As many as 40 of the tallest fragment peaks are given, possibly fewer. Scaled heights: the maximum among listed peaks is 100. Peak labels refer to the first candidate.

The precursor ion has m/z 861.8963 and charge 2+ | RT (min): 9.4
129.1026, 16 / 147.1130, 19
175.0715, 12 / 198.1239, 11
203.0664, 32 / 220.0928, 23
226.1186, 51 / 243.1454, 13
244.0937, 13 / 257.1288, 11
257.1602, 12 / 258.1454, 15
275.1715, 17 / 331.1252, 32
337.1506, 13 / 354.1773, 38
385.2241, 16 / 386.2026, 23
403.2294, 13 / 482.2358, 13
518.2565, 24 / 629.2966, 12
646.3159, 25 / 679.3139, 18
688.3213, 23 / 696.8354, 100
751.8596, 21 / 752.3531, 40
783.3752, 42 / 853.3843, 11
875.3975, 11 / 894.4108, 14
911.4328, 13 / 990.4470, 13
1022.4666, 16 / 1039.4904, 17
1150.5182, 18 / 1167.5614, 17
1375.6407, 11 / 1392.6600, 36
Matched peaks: y1 (147.11); y2 (275.17); y3 (403.23); y4 (518.26); y5 (646.32); y6 (783.38); y7 (911.43); y8 (1039.49); y9 (1167.56); y11 (1392.66); y11^2 (696.84); b2 (203.07); b3 (331.13); y1-H2O (129.10); y2-H2O (257.16); y2-NH3 (258.15); y3-NH3 (386.20); y7-NH3 (894.41); y8-NH3 (1022.47); y9-NH3 (1150.52); y11-NH3 (1375.64); y11-NH3^2 (688.32); y12-H2O^2 (751.86); y12-NH3^2 (752.35); a2 (175.07); p-NH3^2 (853.38); int(QP-CO) (198.12); int(QP) (226.12); int(DQ) (244.09); int(QPQ) (354.18); int(QPQQ) (482.24)
Candidate: SDQPQQQQHQDQQK
Probability: 99%
Modified residues: none
Calculated monoisotopic mass: 1721.7717 Da
Precursor error: +3.7 ppm
Cleavages seen: 11 of 13
Taxon: Caenorhabditis elegans
Measured neutral mass: 1721.778 Da
Order not fixed by the main ion series: S1-D2, P4-Q5

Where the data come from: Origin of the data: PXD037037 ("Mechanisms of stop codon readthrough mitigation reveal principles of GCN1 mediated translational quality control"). Species in the dataset: Caenorhabditis elegans and Homo sapiens. Proteins were digested with trypsin. Acquisition details: instrument Q Exactive HF, fragmentation HCD.